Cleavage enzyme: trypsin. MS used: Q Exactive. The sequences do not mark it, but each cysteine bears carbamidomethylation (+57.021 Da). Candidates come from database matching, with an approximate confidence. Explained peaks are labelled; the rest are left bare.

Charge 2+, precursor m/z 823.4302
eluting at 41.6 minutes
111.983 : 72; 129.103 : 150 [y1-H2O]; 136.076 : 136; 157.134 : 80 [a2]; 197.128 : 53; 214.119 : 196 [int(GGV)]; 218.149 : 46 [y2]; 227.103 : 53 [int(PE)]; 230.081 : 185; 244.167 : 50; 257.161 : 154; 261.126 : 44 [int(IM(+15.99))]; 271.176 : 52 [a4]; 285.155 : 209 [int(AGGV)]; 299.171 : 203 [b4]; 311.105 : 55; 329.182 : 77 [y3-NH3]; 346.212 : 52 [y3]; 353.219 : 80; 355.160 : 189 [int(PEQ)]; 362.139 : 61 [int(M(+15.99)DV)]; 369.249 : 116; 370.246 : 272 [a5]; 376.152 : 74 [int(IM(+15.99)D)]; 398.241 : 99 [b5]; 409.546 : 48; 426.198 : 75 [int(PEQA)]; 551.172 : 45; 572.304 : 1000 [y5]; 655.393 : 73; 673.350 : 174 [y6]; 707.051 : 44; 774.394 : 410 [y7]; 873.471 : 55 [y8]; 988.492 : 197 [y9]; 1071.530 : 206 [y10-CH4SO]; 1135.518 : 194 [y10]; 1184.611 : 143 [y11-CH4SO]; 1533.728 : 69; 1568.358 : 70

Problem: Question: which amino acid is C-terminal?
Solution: Lysine [K].

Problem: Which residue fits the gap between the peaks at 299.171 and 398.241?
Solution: They sit 99.070 apart, and that matches valine (V) (residue mass 99.068).

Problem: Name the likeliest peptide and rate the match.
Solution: LAGGVIM(+15.99)DVTTPEQAK
Assignment confidence: 0.99

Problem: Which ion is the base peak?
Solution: For m/z 572.304, the assignment is y5: the last 5 residues (PEQAK), charge 1+.

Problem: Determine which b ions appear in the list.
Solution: b4 and b5.

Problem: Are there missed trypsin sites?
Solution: Zero.

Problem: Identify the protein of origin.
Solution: Pyridoxal 5'-phosphate synthase subunit PdxS (pdxS, S6A3I1, Treponema pedis), residues 7 to 22.